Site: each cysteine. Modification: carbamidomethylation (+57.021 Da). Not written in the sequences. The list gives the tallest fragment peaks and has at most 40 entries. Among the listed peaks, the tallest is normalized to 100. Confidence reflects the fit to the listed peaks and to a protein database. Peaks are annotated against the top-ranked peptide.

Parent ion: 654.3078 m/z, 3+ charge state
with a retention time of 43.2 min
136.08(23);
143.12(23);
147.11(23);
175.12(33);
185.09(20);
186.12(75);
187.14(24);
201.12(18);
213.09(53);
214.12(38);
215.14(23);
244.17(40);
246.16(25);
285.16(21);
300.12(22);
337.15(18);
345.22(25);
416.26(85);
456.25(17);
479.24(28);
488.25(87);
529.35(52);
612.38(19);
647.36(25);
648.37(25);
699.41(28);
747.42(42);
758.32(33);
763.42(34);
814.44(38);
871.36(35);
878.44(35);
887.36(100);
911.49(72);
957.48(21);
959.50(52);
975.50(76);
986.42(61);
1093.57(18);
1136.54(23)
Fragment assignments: 175.12 [y1], 246.16 [y2], 345.22 [y3], 416.26 [y4], 529.35 [y5], 763.42 [y7], 878.44 [y8], 975.50 [y9], 488.25 [y9++], 758.32 [b7], 887.36 [b8], 986.42 [b9], 612.38 [y6-CH4SO], 699.41 [y7-CH4SO], 814.44 [y8-CH4SO], 911.49 [y9-CH4SO], 957.48 [y9-H2O], 456.25 [y9-CH4SO++], 479.24 [y9-H2O++], 185.09 [int. PD-CO], 213.09 [int. PD], 300.12 [int. PDS]
Interpretation: SASM(ox)HDLEVPDSM(ox)LAVAR 99%
Share of listed intensity explained: 64%
Bonds covered: 10 of 17
From protein: D-3-phosphoglycerate dehydrogenase (pdxB, B0MCE6)
Location: 38-55
Protein's organism: Anaerostipes caccae
Order taken from the database: S1-L7, S12-M13

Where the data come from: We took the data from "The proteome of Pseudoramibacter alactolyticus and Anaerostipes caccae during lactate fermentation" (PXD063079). Organisms in this study: Anaerostipes caccae and Pseudoramibacter alactolyticus. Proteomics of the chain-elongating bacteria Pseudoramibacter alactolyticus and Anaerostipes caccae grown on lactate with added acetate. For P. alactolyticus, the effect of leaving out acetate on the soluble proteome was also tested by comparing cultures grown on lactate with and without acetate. Recorded for this sample: material: cells; time: mid-exponential phase. The proteins had been digested by trypsin. Fragmentation by HCD; spectra measured on Q Exactive.